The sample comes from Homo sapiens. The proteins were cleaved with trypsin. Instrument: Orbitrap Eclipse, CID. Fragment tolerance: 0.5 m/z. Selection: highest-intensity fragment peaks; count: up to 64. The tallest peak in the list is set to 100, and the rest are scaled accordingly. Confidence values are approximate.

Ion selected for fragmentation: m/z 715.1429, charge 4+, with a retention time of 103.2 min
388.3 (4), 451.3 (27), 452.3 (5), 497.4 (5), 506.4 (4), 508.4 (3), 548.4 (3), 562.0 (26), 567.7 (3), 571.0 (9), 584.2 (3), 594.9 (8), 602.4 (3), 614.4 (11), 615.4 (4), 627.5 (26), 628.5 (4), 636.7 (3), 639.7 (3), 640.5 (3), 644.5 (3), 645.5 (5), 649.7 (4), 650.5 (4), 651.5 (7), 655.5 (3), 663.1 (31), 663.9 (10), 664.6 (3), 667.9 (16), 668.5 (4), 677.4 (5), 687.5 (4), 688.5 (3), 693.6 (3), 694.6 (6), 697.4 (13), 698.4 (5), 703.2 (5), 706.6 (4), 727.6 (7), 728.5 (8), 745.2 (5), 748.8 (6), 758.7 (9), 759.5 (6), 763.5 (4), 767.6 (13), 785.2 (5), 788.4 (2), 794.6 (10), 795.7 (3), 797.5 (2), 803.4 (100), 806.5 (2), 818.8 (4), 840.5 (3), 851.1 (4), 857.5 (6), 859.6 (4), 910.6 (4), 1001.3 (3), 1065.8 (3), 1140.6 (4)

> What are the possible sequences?
1. (+304.21)-CLELFTELAEDK(+304.21)ENYK(+304.21) [99%]

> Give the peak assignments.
{"y(8)++": 803.4, "b(9)++": 663.1, "y(1)": 451.3, "b(8)++": 627.5, "y(7)++": 767.6, "y(2)": 614.4, "b(7)++": 571.0, "y(3)": 728.5, "y(4)": 857.5, "y(1) isotope": 452.3, "y(2) isotope": 615.4, "y(9)++": 859.6, "b(5)": 910.6, "b(7)": 1140.6, "b(4)": 763.5}

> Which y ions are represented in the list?
y1, y2, y3, y4, y7, y8 and y9.

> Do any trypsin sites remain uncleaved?
Count: 1. Location: after K12.